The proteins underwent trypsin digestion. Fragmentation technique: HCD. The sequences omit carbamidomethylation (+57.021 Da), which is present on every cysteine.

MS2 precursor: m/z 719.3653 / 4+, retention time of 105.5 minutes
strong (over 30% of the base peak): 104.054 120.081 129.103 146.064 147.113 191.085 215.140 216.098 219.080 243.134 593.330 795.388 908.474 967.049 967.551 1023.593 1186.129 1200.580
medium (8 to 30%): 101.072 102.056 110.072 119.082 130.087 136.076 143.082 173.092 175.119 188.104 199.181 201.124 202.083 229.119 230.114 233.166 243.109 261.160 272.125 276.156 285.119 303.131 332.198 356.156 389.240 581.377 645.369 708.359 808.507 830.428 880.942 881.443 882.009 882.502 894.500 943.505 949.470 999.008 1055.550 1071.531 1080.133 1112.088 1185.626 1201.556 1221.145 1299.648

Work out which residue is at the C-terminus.
It is lysine (K).

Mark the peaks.
104.05 imm. M
120.08 imm. F
243.13 int(LE)
795.39 y7
191.09 a2
215.14 int(LE-CO)
129.10 y1-H2O
147.11 y1
593.33 y5
908.47 y8
1186.13 y20(2+) M+1
216.10 int(NT)
1200.58 y10
219.08 b2
1071.53 y9
949.47 y16(2+)
102.06 imm. E
1055.55 y18(2+)
999.01 y17(2+)
136.08 imm. Y
110.07 imm. H
202.08 int(SN)
1112.09 y19(2+)
130.09 y1-NH3
285.12 int(SNT-H2O)
881.44 y15(2+) M+1
201.12 int(LS)
1185.63 y20(2+)
303.13 int(SNT)
708.36 y6
276.16 y2
389.24 y3
229.12 int(VE)
261.16 int(FI)
1221.15 y21(2+)
880.94 y15(2+)
233.17 int(FI-CO)
188.10 int(NT-CO)
1299.65 y11
173.09 int(TA)
332.20 int(AFI)

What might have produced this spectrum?
MSNTAFIIVHFADKVEYLSDGFLEK
Confidence: 0.99

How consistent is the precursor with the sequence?
From the calculated m/z, 719.3650, an error of +0.4 ppm follows.

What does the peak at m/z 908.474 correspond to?
The peak at m/z 908.474 is y8: the last 8 residues (LSDGFLEK), charge 1+.

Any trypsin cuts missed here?
1 missed: after K14.

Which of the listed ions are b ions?
b2.